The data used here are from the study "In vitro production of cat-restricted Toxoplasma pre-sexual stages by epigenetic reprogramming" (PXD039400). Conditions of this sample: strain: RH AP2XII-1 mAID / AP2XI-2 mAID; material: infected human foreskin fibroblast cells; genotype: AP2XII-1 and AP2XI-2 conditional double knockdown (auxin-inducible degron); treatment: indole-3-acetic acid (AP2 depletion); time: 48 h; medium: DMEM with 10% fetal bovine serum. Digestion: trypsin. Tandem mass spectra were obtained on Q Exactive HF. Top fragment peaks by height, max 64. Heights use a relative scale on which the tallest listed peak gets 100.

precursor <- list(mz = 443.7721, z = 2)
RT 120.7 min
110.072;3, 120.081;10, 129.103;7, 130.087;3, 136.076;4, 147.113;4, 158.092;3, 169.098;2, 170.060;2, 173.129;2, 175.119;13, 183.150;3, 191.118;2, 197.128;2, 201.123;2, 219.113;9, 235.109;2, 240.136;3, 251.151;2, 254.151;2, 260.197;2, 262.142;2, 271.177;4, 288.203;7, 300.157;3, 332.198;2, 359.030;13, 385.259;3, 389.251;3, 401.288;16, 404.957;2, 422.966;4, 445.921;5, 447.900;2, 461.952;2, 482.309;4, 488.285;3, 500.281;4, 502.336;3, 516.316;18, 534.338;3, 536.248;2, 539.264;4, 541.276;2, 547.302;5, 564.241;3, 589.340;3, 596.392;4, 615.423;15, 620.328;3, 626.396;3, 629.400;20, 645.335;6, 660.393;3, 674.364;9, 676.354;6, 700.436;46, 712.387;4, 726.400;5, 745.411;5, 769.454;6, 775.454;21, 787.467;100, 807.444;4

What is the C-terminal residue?
The residue is arginine (R).

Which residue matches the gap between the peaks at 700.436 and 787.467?
The step is 87.031; serine (S) has residue mass 87.032 and matches it.

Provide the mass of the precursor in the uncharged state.
885.530 Da, i.e. (m/z − 1.00728) × 2.

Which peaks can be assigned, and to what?
m/z 158.092: y1-NH3
m/z 169.098: b2-H2O
m/z 175.119: y1
m/z 240.136: b3-H2O
m/z 271.177: y2-NH3
m/z 288.203: y2
m/z 300.157: internal ALD
m/z 401.288: y3
m/z 516.316: y4
m/z 629.400: y5
m/z 700.436: y6
m/z 769.454: y7-H2O
m/z 787.467: y7

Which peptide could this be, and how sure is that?
VSALDLIR, 0.99

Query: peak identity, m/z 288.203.
m/z 288.203: y2, the last 2 residues (IR), charge 1+.

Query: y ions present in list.
y1, y2, y3, y4, y5, y6 and y7.

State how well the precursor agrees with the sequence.
The calculated m/z comes out at 443.7715, for an error of +1.4 ppm.

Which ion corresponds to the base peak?
The peak at m/z 787.467 is assigned to y7, which represents the last 7 residues (SALDLIR), charge 1+.